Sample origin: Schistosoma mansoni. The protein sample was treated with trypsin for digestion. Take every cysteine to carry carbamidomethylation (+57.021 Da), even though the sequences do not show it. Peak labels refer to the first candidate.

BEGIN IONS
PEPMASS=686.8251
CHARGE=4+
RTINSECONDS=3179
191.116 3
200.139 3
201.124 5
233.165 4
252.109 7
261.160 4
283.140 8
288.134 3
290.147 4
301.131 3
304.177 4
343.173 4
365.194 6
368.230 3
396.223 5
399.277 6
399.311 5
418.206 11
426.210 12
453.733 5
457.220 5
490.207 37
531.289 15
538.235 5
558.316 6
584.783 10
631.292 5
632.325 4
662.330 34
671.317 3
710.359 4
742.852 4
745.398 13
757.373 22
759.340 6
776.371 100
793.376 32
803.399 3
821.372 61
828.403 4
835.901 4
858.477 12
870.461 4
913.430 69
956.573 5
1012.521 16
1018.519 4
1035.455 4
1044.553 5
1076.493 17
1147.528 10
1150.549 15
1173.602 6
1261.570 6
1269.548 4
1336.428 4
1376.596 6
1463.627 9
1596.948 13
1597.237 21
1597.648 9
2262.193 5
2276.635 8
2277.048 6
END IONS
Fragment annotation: 201.124 (int SI); 233.165 (int IF-CO); 252.109 (int HN); 261.160 (int IF); 290.147 (y2); 301.131 (int YH); 343.173 (b3); 418.206 (y3); 426.210 (b4-CH4SO); 457.220 (y7^2+); 490.207 (b4); 531.289 (y4); 584.783 (b10^2+); 631.292 (y10^2+); 632.325 (b11-H2O^2+); 662.330 (y5); 757.373 (b7-CH4SO); 759.340 (y6-NH3); 776.371 (y6); 793.376 (a7); 821.372 (b7); 870.461 (b8-CH4SO); 913.430 (y7); 1076.493 (y8); 1147.528 (y9); 1150.549 (b10-H2O); 1261.570 (y10); 1376.596 (y11); 1463.627 (y12)
Possible sequences:
* RGEM[Oxidation]PPHIFSISDNAYHNMLQDR - 0.99
Theoretical neutral mass: 2743.2595 Da
Share of listed intensity explained: 70%
Bonds covered: 15 of 22